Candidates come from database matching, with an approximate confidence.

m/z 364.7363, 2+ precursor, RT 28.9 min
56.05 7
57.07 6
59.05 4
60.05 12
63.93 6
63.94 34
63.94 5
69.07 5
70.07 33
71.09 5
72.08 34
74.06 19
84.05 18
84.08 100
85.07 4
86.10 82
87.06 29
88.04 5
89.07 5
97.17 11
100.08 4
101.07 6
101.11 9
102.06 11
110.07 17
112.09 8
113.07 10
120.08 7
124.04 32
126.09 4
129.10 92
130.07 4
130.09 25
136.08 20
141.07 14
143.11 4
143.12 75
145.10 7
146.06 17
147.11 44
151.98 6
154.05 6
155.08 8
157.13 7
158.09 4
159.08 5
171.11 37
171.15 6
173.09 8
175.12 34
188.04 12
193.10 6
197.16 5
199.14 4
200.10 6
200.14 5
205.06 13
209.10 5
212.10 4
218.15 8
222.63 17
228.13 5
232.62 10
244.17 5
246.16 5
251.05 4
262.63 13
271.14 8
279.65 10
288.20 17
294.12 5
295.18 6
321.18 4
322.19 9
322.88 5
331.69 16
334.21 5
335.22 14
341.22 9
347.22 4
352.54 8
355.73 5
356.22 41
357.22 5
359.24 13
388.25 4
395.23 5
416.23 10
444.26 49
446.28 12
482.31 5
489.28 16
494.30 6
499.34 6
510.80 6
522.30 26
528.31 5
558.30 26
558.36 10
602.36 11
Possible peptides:
1. [+42.0106]-KGIAVAK	30%
2. GLLNIAK	20%
The evidence is split between these peptides.
Peak assignments (first sequence):
V immonium: 72.08
K-NH3 immonium: 84.08
L/I immonium: 86.10
K immonium: 101.11
y1-H2O: 129.10
y1-NH3: 130.09
a1: 143.12
y1: 147.11
b1: 171.11
a2: 200.14
y2: 218.15
b2: 228.13
b3: 341.22
parent-H2O++: 355.73
parent-NH3++: 356.22
y4: 388.25
b4-NH3: 395.23
b5-NH3: 494.30
y6: 558.36

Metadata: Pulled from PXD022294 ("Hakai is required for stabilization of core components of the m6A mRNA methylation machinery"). Sample origin: Drosophila melanogaster. Conditions of this sample: strain: S2R+; material: cells; genotype: control knockdown (lacZ dsRNA). Proteolysis was carried out with trypsin. The measurements used Q Exactive Plus as the mass spectrometer and HCD for fragmentation.